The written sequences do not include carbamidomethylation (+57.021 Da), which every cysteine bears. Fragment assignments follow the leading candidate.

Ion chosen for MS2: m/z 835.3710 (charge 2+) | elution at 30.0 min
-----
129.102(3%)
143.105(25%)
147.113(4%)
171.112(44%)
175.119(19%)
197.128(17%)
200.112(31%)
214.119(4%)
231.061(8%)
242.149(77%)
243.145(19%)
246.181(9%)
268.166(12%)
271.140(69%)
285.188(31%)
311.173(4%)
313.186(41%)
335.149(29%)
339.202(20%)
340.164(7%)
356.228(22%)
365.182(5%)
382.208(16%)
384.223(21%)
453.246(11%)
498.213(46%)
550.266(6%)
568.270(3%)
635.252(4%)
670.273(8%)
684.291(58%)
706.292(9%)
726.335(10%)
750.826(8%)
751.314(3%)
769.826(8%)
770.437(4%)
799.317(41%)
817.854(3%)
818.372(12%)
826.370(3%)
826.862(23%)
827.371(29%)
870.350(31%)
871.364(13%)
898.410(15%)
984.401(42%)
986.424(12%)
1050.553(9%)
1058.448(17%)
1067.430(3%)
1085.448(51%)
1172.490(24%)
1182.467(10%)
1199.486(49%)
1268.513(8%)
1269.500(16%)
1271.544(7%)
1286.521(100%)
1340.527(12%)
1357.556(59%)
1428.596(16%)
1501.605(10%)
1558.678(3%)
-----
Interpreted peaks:
mz,ion
175.119,y1 +R
335.149,y2 +C
498.213,y3 +Y
684.291,y4 +W
799.317,y5 +D
870.350,y6 +A
984.401,y7 +N
1085.448,y8 +T
1199.486,y9 +N
1286.521,y10 +S
1357.556,y11 +A
1428.596,y12 +A
171.112,b2 +IG
242.149,b3 +A
313.186,b4 +A
384.223,b5 +A
1067.430,y8-H2O
1182.467,y9-NH3
1268.513,y10-H2O
1269.500,y10-NH3
635.252,y10-NH3 2+
1340.527,y11-NH3
670.273,y11-H2O 2+
706.292,y12-NH3 2+
769.826,y14-H2O 2+
453.246,b6-H2O
568.270,b7-NH3
356.228,a5
826.370,parent-H2O 2+
826.862,parent-NH3 2+
214.119,internal AAA
271.140,internal GAAA
827.371,parent-NH3 2+ isotope
Call: IGAAASNTNADWYCR
ID confidence: 99%
Formula: C70H104N22O24S | Theoretical neutral mass: 1668.7315 Da | Precursor mass error: -2.4 ppm | Bond coverage: 13 of 14 | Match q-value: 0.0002 | Protein's organism: Escherichia coli | Precursor neutral mass: 1668.727 Da

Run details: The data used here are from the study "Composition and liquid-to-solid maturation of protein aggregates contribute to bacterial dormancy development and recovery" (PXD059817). Organism: Escherichia coli. Conditions of this sample: material: cells; extract: insoluble protein aggregates (detergent-washed pellet). The peptides result from digestion with trypsin. Measurements were performed with Q Exactive HF as the instrument.